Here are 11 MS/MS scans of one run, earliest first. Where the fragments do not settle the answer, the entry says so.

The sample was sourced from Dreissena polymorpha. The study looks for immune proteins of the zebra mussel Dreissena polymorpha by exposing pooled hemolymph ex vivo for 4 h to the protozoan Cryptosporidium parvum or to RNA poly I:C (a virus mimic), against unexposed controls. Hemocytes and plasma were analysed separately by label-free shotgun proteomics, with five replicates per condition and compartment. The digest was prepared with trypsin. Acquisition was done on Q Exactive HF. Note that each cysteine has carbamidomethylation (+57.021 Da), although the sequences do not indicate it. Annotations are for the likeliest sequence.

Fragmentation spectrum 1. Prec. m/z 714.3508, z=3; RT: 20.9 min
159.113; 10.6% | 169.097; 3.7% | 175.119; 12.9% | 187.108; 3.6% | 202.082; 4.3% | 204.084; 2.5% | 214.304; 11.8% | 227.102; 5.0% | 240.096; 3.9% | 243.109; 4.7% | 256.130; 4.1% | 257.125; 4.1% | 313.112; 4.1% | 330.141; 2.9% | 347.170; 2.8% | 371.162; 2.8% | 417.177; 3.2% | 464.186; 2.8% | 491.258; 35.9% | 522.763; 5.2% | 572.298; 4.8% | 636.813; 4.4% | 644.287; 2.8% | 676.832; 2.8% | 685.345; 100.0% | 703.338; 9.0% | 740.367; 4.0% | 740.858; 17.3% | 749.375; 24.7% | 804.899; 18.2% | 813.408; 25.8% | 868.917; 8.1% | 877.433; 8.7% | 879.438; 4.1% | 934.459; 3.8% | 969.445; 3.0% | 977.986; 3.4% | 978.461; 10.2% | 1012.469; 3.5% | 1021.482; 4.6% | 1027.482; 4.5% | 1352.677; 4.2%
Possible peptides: no reliable match
Measured neutral mass: 2140.031 Da

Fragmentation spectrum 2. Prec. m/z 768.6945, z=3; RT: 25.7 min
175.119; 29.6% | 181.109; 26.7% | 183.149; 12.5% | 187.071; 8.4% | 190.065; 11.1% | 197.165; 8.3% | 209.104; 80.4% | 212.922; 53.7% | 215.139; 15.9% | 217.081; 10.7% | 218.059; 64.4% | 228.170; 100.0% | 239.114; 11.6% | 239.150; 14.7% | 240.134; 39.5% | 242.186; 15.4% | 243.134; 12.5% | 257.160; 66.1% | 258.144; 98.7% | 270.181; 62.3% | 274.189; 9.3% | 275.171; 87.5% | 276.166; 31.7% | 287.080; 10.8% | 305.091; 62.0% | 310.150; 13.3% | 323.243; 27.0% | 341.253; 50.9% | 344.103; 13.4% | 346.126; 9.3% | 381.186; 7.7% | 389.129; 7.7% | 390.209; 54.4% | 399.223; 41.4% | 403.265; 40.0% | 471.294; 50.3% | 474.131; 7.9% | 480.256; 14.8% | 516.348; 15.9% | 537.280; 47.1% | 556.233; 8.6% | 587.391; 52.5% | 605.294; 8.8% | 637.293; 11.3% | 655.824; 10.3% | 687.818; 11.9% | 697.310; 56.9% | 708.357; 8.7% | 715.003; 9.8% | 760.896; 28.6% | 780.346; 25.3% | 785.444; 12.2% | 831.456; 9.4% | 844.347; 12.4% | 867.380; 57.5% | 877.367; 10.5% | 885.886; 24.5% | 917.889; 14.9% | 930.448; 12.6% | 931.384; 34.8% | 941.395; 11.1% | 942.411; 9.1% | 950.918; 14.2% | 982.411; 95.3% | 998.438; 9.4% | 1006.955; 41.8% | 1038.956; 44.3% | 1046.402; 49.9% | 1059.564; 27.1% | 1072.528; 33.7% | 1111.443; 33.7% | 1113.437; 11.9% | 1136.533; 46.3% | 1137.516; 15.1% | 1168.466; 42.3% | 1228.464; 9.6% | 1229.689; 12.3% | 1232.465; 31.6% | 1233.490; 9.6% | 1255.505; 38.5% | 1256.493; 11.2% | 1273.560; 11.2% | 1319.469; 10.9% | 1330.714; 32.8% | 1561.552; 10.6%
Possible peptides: no peptide assigned
Measured neutral mass: 2303.062 Da

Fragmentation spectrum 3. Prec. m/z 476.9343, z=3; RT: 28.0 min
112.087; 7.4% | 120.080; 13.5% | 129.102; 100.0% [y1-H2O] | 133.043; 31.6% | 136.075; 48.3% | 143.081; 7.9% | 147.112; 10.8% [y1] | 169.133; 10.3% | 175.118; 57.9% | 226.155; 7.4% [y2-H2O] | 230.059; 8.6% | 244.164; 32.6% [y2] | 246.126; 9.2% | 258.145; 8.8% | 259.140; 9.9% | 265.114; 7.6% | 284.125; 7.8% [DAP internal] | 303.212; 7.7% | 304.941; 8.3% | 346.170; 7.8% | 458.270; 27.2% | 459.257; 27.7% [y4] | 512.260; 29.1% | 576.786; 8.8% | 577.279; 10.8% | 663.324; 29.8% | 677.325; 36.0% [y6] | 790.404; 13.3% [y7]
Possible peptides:
- KDAPVKLSMTNPK (confidence 0.90)
Mods: none
Precursor mass error: +0.3 ppm
Matched intensity: 40%
Protein match: Uncharacterized protein (DPMN_118122, A0A9D4JN80)
Protein positions: 1087-1099
Measured neutral mass: 1427.781 Da

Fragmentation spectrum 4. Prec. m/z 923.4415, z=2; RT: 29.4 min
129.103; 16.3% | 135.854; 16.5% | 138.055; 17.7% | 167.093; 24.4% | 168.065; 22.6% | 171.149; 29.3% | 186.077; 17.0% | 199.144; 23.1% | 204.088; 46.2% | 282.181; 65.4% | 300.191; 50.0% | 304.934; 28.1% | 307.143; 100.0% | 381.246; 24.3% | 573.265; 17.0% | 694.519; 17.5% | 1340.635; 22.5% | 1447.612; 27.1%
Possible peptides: unidentified
Measured neutral mass: 1844.868 Da

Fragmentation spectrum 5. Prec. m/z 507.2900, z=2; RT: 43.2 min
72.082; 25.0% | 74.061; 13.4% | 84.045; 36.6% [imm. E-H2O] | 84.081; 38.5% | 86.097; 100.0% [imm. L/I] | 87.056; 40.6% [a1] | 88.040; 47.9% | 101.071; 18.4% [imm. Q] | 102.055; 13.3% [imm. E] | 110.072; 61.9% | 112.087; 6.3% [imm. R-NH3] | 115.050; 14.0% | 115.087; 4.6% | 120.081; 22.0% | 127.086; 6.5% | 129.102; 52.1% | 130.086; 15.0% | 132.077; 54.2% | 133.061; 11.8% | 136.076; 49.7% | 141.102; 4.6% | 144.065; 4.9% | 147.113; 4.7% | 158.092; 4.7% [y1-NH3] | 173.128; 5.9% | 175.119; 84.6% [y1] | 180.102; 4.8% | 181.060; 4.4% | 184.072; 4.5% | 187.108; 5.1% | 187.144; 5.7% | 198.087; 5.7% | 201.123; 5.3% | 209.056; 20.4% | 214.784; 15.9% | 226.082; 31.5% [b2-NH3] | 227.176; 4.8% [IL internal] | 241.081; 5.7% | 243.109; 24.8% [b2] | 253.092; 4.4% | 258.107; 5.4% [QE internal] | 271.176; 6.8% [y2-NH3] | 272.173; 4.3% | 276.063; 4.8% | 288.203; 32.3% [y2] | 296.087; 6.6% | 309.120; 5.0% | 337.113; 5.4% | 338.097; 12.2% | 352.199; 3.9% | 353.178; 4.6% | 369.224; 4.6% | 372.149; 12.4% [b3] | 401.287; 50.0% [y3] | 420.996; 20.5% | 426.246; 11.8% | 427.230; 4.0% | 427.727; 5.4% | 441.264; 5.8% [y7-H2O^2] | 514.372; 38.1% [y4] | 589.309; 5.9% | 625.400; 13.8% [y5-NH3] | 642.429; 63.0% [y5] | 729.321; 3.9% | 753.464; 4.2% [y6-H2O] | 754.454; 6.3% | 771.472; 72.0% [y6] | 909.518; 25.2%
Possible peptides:
- NQEQILLR (confidence 0.98)
Mods: none
Precursor mass error: -1.1 ppm
Matched intensity: 51%
Protein match: Uncharacterized protein (DPMN_172585, A0A9D4E3Y1)
Protein positions: 131-138
Measured neutral mass: 1012.565 Da

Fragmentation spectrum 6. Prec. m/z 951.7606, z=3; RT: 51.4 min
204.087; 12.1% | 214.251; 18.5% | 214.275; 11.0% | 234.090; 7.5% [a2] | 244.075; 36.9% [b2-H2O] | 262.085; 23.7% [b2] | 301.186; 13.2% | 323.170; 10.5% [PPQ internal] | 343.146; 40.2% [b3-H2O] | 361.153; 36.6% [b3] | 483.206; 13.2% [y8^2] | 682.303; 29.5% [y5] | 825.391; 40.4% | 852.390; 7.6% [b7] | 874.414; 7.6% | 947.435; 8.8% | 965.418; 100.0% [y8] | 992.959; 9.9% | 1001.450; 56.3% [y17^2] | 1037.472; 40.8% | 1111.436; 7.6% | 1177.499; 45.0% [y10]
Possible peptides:
- CTVYTNIPPQCTLQPDPADSCCKK (confidence 0.90)
Mods: only the fixed ones
Precursor mass error: -0.1 ppm
Matched intensity: 71%
Protein match: Uncharacterized protein (DPMN_176532, A0A9D4E9N2)
Protein positions: 1498-1521
Measured neutral mass: 2852.260 Da

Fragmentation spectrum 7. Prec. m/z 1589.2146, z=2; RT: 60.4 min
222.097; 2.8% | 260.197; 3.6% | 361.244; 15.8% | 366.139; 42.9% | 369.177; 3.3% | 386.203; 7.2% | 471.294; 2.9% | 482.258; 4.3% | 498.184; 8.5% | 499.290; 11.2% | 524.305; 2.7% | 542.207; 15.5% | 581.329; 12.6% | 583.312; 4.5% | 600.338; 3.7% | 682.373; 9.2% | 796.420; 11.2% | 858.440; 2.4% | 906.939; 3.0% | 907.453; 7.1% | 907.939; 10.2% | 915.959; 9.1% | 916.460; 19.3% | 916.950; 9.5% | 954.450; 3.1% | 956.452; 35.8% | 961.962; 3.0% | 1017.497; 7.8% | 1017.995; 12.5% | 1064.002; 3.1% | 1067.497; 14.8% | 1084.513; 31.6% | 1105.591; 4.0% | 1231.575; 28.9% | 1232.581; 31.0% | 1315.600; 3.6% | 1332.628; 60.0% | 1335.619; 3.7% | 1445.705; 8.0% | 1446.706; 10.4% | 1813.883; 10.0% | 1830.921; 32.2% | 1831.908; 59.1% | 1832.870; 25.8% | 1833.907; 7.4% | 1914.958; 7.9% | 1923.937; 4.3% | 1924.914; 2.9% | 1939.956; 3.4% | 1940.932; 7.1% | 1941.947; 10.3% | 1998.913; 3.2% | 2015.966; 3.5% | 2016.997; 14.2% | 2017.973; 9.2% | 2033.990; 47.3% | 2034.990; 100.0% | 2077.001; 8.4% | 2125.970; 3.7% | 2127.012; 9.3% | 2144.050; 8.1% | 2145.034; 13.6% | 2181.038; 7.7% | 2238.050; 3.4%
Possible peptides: not identified
Measured neutral mass: 3176.415 Da

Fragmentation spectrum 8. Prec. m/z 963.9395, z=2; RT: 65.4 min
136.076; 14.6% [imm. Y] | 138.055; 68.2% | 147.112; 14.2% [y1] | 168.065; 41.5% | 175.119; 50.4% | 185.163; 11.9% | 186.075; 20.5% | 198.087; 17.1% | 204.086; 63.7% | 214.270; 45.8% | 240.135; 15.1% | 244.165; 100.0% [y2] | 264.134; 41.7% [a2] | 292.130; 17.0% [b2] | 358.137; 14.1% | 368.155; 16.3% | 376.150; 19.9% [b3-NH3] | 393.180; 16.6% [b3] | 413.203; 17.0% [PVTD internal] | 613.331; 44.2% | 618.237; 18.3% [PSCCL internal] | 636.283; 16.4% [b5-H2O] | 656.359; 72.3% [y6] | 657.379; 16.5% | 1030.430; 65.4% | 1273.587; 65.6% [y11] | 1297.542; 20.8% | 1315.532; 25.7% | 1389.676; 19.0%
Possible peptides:
- QYTFNPSCCLPVTDPK (confidence 0.90)
Mods: only the fixed ones
Precursor mass error: -0.4 ppm
Matched intensity: 43%
Protein match: RING-type E3 ubiquitin transferase (DPMN_004161, A0A9D4MPV5)
Protein positions: 392-407
Measured neutral mass: 1925.864 Da

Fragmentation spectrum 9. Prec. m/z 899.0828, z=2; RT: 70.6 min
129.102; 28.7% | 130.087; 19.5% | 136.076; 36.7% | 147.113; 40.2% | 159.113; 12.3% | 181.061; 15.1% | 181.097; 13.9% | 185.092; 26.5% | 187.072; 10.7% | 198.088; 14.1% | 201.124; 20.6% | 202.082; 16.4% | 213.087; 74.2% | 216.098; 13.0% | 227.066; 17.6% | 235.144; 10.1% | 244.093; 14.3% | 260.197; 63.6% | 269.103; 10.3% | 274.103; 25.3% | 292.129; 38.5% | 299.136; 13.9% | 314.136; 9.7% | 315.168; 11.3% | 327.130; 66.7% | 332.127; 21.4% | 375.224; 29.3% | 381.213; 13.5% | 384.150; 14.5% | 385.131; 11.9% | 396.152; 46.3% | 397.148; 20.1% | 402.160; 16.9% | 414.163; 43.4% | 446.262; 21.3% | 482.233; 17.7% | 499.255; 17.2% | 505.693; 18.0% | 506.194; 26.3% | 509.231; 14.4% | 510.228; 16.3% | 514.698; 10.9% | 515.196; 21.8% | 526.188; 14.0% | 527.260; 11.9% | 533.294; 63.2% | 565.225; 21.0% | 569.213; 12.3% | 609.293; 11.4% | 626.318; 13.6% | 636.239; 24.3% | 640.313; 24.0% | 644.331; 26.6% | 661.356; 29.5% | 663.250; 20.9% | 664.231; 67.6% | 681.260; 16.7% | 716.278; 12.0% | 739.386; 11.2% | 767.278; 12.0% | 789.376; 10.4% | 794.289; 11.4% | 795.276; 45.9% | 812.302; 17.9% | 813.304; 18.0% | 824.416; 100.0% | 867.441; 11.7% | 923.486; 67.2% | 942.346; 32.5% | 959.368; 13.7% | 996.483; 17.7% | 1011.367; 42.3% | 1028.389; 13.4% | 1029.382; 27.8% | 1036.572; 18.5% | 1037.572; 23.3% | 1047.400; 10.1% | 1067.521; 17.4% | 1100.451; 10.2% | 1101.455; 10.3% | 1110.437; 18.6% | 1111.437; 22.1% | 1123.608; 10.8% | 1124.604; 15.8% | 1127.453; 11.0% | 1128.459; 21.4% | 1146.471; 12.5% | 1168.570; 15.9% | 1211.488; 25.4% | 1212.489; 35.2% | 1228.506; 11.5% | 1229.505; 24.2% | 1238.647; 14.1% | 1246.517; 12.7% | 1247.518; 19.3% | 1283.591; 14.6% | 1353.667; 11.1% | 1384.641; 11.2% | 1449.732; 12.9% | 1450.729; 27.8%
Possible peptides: unknown
Measured neutral mass: 1796.151 Da
Several fragments fit a peptide of similar m/z: QDGGGEHMFSVTPDNSLVYQSADLK/3 at m/z 899.08, with y1 147.113, b2 244.093, y2 260.197, y3 375.224, y4 446.262, y5 533.294, y6 661.356, b7 681.260, b8 812.302, y7 824.416, y8 923.486, b9 959.368, y9 1036.572, b12 1246.517

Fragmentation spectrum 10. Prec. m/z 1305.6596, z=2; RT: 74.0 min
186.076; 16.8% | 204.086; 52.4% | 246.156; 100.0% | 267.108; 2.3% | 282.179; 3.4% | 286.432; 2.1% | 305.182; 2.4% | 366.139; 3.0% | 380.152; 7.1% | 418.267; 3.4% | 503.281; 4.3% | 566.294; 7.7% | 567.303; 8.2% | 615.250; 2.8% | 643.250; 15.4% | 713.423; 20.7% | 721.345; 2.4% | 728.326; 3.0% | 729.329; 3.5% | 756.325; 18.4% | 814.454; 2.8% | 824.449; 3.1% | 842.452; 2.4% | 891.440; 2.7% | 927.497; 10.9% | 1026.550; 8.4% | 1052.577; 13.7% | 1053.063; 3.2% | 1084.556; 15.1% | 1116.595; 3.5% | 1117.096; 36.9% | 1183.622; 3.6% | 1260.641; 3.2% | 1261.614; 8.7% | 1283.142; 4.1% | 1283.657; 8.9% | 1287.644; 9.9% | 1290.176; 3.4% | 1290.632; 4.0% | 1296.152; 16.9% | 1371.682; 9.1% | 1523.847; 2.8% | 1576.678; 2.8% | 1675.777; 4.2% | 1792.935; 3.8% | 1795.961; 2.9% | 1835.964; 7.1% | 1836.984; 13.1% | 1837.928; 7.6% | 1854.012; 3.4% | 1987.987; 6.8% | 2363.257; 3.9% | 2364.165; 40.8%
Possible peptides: no peptide assigned
Measured neutral mass: 2609.305 Da

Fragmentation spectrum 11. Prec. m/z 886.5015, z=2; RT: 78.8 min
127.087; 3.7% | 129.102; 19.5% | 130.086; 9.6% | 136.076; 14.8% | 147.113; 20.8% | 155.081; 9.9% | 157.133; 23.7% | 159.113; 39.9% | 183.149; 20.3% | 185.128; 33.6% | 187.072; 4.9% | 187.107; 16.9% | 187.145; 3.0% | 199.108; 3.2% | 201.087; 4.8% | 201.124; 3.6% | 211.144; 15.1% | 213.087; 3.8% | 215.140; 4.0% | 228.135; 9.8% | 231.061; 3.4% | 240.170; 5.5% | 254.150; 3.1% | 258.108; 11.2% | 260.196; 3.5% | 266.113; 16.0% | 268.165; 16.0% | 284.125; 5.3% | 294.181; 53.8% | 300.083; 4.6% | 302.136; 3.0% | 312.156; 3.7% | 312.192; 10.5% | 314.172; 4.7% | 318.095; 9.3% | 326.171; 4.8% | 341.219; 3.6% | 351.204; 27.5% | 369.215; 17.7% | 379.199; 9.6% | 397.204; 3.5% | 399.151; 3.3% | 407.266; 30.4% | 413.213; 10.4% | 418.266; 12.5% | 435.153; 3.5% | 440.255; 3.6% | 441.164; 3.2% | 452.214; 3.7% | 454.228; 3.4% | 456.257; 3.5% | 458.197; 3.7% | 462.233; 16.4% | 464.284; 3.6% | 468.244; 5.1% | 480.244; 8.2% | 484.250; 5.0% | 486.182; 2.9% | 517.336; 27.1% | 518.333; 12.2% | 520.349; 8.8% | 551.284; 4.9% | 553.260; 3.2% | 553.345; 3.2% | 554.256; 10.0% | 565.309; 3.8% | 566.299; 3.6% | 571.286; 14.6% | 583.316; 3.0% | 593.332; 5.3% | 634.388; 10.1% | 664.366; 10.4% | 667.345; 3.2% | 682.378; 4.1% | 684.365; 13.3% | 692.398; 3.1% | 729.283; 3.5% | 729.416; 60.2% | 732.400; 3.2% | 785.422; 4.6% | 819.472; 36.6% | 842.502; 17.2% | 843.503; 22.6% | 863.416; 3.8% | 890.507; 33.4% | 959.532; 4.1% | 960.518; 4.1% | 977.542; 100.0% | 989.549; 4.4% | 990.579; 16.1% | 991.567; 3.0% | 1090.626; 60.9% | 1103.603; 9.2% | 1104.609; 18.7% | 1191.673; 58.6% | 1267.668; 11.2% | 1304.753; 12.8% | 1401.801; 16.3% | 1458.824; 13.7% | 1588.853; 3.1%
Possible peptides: no confident match
Measured neutral mass: 1770.988 Da